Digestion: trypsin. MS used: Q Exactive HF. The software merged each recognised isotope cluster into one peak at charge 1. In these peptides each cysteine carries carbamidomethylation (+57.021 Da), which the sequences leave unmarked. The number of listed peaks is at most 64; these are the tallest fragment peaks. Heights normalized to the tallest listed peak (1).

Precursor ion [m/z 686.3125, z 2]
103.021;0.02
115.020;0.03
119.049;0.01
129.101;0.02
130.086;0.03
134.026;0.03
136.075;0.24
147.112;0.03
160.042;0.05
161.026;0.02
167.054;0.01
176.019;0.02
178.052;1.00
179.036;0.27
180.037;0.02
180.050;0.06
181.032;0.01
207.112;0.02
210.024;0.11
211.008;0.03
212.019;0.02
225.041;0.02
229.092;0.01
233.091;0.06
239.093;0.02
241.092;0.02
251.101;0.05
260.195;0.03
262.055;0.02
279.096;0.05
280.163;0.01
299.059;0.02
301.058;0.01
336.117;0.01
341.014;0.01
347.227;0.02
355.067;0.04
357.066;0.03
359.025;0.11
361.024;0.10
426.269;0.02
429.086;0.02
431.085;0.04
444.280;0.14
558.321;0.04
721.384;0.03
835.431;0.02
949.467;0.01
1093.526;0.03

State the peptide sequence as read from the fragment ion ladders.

For precursor m/z 686.3125 and charge 2+: neutral mass 1370.610 Da.

With water plus a proton (19.018) as the starting point, the y ladder from the C-terminus reads:
y1 147.112: +128.094 = K
y2 260.195: +113.083 = L/I
y3 347.227: +87.032 = S
y4 444.280: +97.053 = P
y5 558.321: +114.041 = N
y6 721.384: +163.063 = Y
y7 835.431: +114.047 = N
y8 949.467: +114.036 = N
y10 1093.526: +144.059 = maybe G + S; order not shown
Remainder from the last y ion to MH+: 278.09 = maybe D + Y, or F + M, or M + M(+15.99); order not shown

The b series goes from the N-terminus, and its starting value is a proton (1.007):
b2 279.096: +278.089 = maybe D + Y, or M + M(+15.99); order not shown
b3 336.117: +57.021 = G

Across the two ladders, b 336.117 to the complement of y 949.467: 87.04 = S

Result: (278.089 Da)GSNNYNPSLK, incomplete where a mass is shown. Each L may be isoleucine.

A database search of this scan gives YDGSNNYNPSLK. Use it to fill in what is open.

The gap of 278.089 is YD, calculated 278.090.
Whole peptide: calculated 1370.610 Da, measured 1370.610.

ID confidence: firm
Peak annotations:
mz,ion
129.101,y1-H2O
130.086,y1-NH3
136.075,immonium Y
147.112,y1
251.101,a2
260.195,y2
279.096,b2
336.117,b3
347.227,y3
426.269,y4-H2O
444.280,y4
558.321,y5
721.384,y6
835.431,y7
949.467,y8
1093.526,y10